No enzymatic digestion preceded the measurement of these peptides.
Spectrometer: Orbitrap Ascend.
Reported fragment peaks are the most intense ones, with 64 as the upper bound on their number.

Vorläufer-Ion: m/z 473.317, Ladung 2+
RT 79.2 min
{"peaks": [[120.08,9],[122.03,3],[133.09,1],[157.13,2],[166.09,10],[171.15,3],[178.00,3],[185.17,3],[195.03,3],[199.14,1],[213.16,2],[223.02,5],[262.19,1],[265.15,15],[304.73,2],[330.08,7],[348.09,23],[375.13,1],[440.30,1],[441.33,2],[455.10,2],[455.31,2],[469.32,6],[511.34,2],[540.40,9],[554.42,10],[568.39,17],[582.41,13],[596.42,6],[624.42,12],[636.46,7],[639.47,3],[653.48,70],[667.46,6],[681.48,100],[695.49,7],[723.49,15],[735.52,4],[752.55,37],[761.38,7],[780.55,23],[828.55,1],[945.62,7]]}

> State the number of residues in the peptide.
It has 8 residues.

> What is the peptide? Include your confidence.
RKAILVVF
Certainty: almost certain, 99%

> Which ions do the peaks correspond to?
681.48: b6, 653.48: a6, 752.55: a7, 780.55: b7, 265.15: y2, 582.41: b5, 554.42: a5, 166.09: y1, 120.08: imm F, 945.62: prec, 469.32: b4, 441.33: a4

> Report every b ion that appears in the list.
b4, b5, b6 and b7.

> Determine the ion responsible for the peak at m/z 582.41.
It is b5 at m/z 582.41: the first 5 residues (RKAIL), charge 1+.

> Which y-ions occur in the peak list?
y1 and y2.